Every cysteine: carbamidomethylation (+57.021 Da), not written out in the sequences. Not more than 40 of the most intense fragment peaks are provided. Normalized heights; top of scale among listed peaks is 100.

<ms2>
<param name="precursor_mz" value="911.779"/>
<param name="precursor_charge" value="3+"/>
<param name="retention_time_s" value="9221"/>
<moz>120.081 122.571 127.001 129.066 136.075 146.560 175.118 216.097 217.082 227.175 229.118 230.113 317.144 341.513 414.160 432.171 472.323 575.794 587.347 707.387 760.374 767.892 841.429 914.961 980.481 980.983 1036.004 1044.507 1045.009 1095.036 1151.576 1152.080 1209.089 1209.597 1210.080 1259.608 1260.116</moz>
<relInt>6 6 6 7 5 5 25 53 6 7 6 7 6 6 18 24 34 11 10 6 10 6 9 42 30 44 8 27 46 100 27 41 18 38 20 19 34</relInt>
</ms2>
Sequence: TNTDITQMFFVVADYERDDALLR
ID confidence: 0.99
Elemental formula: C120H185N31O40S
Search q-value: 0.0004
Peak assignments: [(175.12, "y1"), (472.32, "y4"), (587.35, "y5"), (575.79, "y9++"), (767.89, "y13++"), (841.43, "y14++"), (914.96, "y15++"), (980.48, "y16++"), (1044.51, "y17++"), (1095.04, "y18++"), (1151.58, "y19++"), (1209.09, "y20++"), (1259.61, "y21++"), (216.10, "b2"), (317.14, "b3"), (432.17, "b4"), (1036.00, "y17-NH3++"), (414.16, "b4-H2O"), (217.08, "internal TD"), (227.18, "internal LL"), (229.12, "internal DI"), (230.11, "internal TQ"), (120.08, "imm(F)"), (136.08, "imm(Y)"), (980.98, "y16++ 13C"), (1045.01, "y17++ 13C"), (1152.08, "y19++ 13C"), (1209.60, "y20++ 13C"), (1260.12, "y21++ 13C")]

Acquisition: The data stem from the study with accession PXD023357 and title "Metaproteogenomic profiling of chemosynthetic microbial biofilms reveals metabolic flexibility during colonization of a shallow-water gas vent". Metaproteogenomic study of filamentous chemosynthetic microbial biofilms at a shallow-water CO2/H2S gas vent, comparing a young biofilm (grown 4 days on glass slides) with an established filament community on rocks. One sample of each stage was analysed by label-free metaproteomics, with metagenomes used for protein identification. The sample: organism: microbial mat metagenome (Epsilon- and Gammaproteobacteria); material: filamentous microbial biofilm; setting: shallow-water marine gas vent, about 3 m depth; extract: total protein, Laemmli buffer and urea, in-gel trypsin digest; method: label-free nanoLC-MS/MS, C18, Q Exactive HF, data-dependent acquisition. The protein sample was treated with trypsin for digestion.